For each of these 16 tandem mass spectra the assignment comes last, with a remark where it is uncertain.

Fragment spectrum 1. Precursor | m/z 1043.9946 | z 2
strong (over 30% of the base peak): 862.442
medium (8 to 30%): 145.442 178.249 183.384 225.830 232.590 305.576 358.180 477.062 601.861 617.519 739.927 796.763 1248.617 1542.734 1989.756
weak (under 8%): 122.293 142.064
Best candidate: M(+15.99)PIWMYGTLDPTEVNFR at M+1 (high); else MP(+15.99)IWMYGTLDPTEVNFR at M+1 (very low)
Modifications: oxidation on M1
Formula: C95H140N22O27S2
Matched intensity: 48%
Protein's organism: Trichoplusia ni
Precursor neutral mass: 2085.975 Da (M+1 peak)
Order not shown by the fragments: M1-I3, M5-Y6, G7-D10, P11-R17
Annotation for the leading candidate: 862.442 -> y7; 1248.617 -> y11; 1542.734 -> y13; 358.180 -> b3

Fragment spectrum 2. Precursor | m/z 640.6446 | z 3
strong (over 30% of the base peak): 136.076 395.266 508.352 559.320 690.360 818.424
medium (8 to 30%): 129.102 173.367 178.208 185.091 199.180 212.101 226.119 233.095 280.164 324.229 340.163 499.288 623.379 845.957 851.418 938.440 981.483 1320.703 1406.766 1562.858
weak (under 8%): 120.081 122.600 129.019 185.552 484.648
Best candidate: EMPNQPQLYQMPSSIR at M+1 (high)
Modifications: none
Formula: C82H131N23O26S2
Matched intensity: 49%
Protein's organism: Trichoplusia ni
Precursor neutral mass: 1918.912 Da (M+1 peak)
Order not shown by the fragments: E1-L8, P12-R16
Annotation: 559.320 -> y5; 280.164 -> y5 2+; 690.360 -> y6; 818.424 -> y7; 981.483 -> y8; 938.440 -> b8; 233.095 -> a2; 185.091 -> int. PS; 212.101 -> int. PN; 226.119 -> int. QP; 340.163 -> int. PNQ; 136.076 -> Y immonium

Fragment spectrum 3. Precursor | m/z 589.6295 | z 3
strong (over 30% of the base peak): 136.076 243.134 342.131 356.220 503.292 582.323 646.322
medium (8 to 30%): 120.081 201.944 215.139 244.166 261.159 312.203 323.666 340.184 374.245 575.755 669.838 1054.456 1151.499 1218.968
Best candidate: LELFLPEDYPM(+15.99)SAPK at M+1 (high)
Modifications: oxidation on M11
Formula: C82H124N16O25S
Matched intensity: 85%
Protein's organism: Spodoptera frugiperda
Precursor neutral mass: 1765.867 Da (M+1 peak)
Order not shown by the fragments: L1-E2, P6-Y9, P10-A13, P14-K15
Annotation: 244.166 -> y2; 646.322 -> y6; 323.666 -> y6 2+; 575.755 -> y10 2+; 243.134 -> b2; 356.220 -> b3; 503.292 -> b4; 582.323 -> y6-CH4SO; 215.139 -> a2; 261.159 -> int. LF; 342.131 -> int. PED; 374.245 -> int. LFL; 120.081 -> F immonium; 136.076 -> Y immonium

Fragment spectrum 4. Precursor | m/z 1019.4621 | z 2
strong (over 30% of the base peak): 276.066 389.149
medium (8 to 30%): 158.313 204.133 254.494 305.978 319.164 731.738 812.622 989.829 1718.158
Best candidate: C(+57.02)DLLDQDEM(+15.99)LVDAAIDGK at M+1 (low)
Precursor neutral mass: 2036.910 Da (M+1 peak)
Annotation: 204.133 -> y2; 319.164 -> y3; 276.066 -> b2; 389.149 -> b3

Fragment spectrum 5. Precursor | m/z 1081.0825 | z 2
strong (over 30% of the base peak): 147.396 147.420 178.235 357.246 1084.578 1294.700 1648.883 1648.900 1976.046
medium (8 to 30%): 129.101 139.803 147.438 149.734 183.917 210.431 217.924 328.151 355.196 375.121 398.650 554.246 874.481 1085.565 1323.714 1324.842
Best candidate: ALPTEPEKPLPNQAETSPIK at M+1 (high)
Modifications: none
Formula: C96H158N24O32
Matched intensity: 50%
Protein's organism: Trichoplusia ni
Precursor neutral mass: 2160.150 Da (M+1 peak)
Order not shown by the fragments: A1-L2, P3-E5, P6-K8, P9-L10, P11-S17, P18-K20
Annotation: 357.246 -> y3; 1084.578 -> y10; 1294.700 -> y12; 1648.883 -> y15; 1976.046 -> y18; 129.101 -> y1-H2O; 328.151 -> int. PTE; 355.196 -> int. PEK; 554.246 -> int. PTEPE

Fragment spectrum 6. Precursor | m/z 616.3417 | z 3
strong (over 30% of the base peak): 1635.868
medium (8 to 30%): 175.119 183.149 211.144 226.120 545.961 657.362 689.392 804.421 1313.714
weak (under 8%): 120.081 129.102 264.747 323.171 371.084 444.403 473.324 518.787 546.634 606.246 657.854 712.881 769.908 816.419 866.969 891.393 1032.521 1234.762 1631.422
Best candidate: LPPPQPLADIDSEVAKR at M+1 (very high)
Modifications: none
Formula: C82H136N22O26
Matched intensity: 86%
Protein's organism: Trichoplusia ni
Precursor neutral mass: 1846.003 Da (M+1 peak)
Order not shown by the fragments: P4-Q5, P6-A8, D9-I10, S12-E13, V14-K16
Annotation: 175.119 -> y1; 473.324 -> y4; 689.392 -> y6; 804.421 -> y7; 1032.521 -> y9; 1313.714 -> y12; 657.362 -> y12 2+; 769.908 -> y14 2+; 1635.868 -> y15; 545.961 -> y15 3+; 866.969 -> y16 2+; 211.144 -> b2; 712.881 -> y13-NH3 2+; 183.149 -> a2; 226.120 -> int. PQ; 323.171 -> int. PPQ

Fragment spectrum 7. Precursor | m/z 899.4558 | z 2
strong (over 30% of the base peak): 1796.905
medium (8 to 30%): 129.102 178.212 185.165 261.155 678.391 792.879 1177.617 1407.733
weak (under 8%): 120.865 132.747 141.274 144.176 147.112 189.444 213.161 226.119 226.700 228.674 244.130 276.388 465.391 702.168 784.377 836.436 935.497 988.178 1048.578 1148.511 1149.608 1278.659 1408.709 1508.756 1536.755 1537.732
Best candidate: IVPRPDQELETEENK at M+1 (very high)
Modifications: none
Formula: C76H125N21O29
Matched intensity: 79%
Protein's organism: Trichoplusia ni
Precursor neutral mass: 1796.897 Da (M+1 peak)
Order not shown by the fragments: I1-V2, P3-D6, Q7-E8
Annotation: 147.112 -> y1; 261.155 -> y2; 792.879 -> y13 2+; 213.161 -> b2; 678.391 -> b6; 935.497 -> b8; 1048.578 -> b9; 1177.617 -> b10; 1278.659 -> b11; 1407.733 -> b12; 1536.755 -> b13; 129.102 -> y1-H2O; 244.130 -> y2-NH3; 784.377 -> y13-NH3 2+; 185.165 -> a2; 1508.756 -> a13; 1796.905 -> parent

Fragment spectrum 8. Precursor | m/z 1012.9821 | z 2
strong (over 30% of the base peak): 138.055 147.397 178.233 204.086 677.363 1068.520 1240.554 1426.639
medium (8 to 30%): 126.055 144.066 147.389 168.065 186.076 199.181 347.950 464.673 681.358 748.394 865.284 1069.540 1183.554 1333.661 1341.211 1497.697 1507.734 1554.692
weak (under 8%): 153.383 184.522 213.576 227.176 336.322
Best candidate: ILNEGAWGDSYHEYTLR at M+1 (very high)
Modifications: none
Formula: C91H130N24O29
Matched intensity: 44%
Protein's organism: Trichoplusia ni
Precursor neutral mass: 2023.950 Da (M+1 peak)
Order not shown by the fragments: N3-E4, S10-H12, E13-R17
Annotation: 681.358 -> y5; 1068.520 -> y8; 1183.554 -> y9; 1240.554 -> y10; 1426.639 -> y11; 1497.697 -> y12; 1554.692 -> y13; 227.176 -> b2; 199.181 -> a2

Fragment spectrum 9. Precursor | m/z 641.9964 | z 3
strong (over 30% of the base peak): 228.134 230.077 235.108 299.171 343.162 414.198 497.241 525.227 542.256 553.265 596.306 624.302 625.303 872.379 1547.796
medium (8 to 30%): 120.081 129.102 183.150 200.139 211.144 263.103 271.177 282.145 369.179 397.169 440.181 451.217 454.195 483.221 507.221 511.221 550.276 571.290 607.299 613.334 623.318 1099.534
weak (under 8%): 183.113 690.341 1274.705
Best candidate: DFIDSASTDDQLQVLKK at M+1 (low)
Precursor neutral mass: 1922.967 Da (M+1 peak)
Annotation: 1274.705 -> y11; 1547.796 -> y14; 263.103 -> b2; 129.102 -> y1-H2O; 235.108 -> a2; 120.081 -> F immonium

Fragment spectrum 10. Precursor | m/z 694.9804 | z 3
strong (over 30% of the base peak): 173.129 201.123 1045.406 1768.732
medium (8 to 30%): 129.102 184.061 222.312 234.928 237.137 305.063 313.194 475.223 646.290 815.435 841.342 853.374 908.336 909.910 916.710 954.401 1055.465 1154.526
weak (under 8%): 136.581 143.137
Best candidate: SIISSSTLTM(+15.99)HSAC(+57.02)DGENR at M+1 (high)
Modifications: oxidation on M10 and carbamidomethylation on C14
Formula: C81H136N26O34S2
Matched intensity: 62%
Precursor neutral mass: 2081.919 Da (M+1 peak)
Order not shown by the fragments: S1-I2, S5-M10, S12-D15, G16-N18
Annotation: 475.223 -> y4; 908.336 -> y8; 1045.406 -> y9; 841.342 -> y15 2+; 1768.732 -> y16; 201.123 -> b2; 954.401 -> b18 2+; 173.129 -> a2

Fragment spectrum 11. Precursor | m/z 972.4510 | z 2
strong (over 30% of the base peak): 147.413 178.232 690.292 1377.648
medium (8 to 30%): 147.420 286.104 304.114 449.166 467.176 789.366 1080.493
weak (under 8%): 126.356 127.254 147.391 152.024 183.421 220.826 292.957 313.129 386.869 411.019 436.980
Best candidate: SDTYVPSIYQVPSDDEK at M+1 (high)
Modifications: none
Formula: C85H127N19O33
Matched intensity: 64%
Protein's organism: Trichoplusia ni
Precursor neutral mass: 1942.887 Da (M+1 peak)
Order not shown by the fragments: S1-T3, P6-I8, Y9-Q10, P12-K17
Annotation: 690.292 -> y6; 789.366 -> y7; 1080.493 -> y9; 1377.648 -> y12; 304.114 -> b3; 467.176 -> b4; 286.104 -> b3-H2O; 449.166 -> b4-H2O

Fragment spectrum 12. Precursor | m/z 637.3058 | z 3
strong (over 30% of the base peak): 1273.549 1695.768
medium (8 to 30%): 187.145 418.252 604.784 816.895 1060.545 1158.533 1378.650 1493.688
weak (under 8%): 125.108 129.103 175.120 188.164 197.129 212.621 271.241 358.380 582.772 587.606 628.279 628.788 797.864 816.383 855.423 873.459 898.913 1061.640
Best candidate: LTTTDMEM(+15.99)VPLEN(+0.98)SRR (low); else LTTTDM(+15.99)EMVPLEN(+0.98)SRR (very low)
Protein's organism: Trichoplusia ni
Precursor neutral mass: 1908.896 Da
Annotation for the leading candidate: 175.120 -> y1; 418.252 -> y3; 1378.650 -> y11; 1493.688 -> y12; 797.864 -> y13 2+; 1695.768 -> y14; 898.913 -> y15 2+; 197.129 -> b2-H2O; 187.145 -> a2

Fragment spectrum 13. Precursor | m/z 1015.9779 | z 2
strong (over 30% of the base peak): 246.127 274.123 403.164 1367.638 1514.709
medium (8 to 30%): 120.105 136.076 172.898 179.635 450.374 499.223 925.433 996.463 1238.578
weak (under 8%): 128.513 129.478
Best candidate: C(+57.02)LELFEELAEDKENYK at M+1 (high)
Modifications: carbamidomethylation on C1
Formula: C89H136N20O32S
Matched intensity: 83%
Precursor neutral mass: 2029.941 Da (M+1 peak)
Order not shown by the fragments: C1-L2, E7-L8, E10-K16
Annotation: 925.433 -> y7; 996.463 -> y8; 1238.578 -> y10; 1367.638 -> y11; 1514.709 -> y12; 274.123 -> b2; 403.164 -> b3; 246.127 -> a2; 136.076 -> Y immonium

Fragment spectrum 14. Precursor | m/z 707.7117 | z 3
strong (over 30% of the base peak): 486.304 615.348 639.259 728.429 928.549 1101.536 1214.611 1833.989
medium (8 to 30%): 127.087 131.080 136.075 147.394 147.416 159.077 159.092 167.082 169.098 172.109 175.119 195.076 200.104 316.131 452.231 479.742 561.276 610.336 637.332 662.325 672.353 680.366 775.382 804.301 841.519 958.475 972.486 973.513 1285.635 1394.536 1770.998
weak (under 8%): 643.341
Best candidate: ASQSLRPAM(+15.99)YASLLEPLTR at M+1 (high)
Modifications: oxidation on M9
Formula: C92H154N26O29S
Matched intensity: 54%
Protein's organism: Trichoplusia ni
Precursor neutral mass: 2120.113 Da (M+1 peak)
Order not shown by the fragments: A1-S2, S4-M9, P16-T18
Annotation: 175.119 -> y1; 486.304 -> y4; 615.348 -> y5; 728.429 -> y6; 841.519 -> y7; 928.549 -> y8; 1833.989 -> y16; 159.077 -> b2; 958.475 -> b9; 479.742 -> b9 2+; 561.276 -> b10 2+; 973.513 -> b18 2+; 131.080 -> a2; 169.098 -> int. PA; 316.131 -> int. PAM(+15.99); 136.075 -> Y immonium

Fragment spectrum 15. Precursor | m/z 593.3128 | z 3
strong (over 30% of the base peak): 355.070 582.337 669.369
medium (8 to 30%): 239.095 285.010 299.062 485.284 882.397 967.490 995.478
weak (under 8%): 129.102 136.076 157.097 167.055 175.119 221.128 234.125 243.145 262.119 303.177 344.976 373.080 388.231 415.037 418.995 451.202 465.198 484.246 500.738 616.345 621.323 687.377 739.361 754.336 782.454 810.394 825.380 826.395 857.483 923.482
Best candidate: ASLEHSEAGLISPPAAAR at M+1 (very high)
Modifications: none
Formula: C76H125N23O26
Matched intensity: 44%
Protein's organism: Trichoplusia ni
Precursor neutral mass: 1776.917 Da (M+1 peak)
Order not shown by the fragments: A1-E7
Annotation: 175.119 -> y1; 388.231 -> y4; 485.284 -> y5; 243.145 -> y5 2+; 582.337 -> y6; 669.369 -> y7; 782.454 -> y8; 754.336 -> b7; 825.380 -> b8; 882.397 -> b9; 995.478 -> b10; 967.490 -> a10

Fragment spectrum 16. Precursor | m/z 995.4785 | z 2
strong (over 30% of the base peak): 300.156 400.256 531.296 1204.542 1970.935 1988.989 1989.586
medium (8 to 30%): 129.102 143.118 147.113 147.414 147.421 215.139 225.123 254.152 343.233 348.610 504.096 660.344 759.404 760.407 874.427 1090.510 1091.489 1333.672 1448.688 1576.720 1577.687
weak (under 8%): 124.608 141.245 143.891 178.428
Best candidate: EIGIEDKNTDDVEMGPVK at M+1 (very high)
Modifications: none
Formula: C83H137N21O33S
Matched intensity: 49%
Protein's organism: Trichoplusia ni
Precursor neutral mass: 1988.942 Da (M+1 peak)
Order not shown by the fragments: E1-G3, E5-K7, T9-D10, P16-V17
Annotation: 147.113 -> y1; 343.233 -> y3; 400.256 -> y4; 531.296 -> y5; 660.344 -> y6; 759.404 -> y7; 874.427 -> y8; 1090.510 -> y10; 1204.542 -> y11; 1576.720 -> y14; 300.156 -> b3; 129.102 -> y1-H2O; 225.123 -> b2-H2O; 215.139 -> a2; 254.152 -> int. GPV; 760.407 -> y7 isotope

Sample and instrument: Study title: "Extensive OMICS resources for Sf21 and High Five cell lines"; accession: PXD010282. Species listed for the study: Spodoptera frugiperda and Trichoplusia ni. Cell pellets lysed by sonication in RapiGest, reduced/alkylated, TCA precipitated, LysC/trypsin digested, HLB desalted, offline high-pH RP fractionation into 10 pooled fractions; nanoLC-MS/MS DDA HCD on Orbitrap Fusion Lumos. enzyme=trypsin. Fragment peaks have been charge-reduced to 1+ wherever their charge could be determined.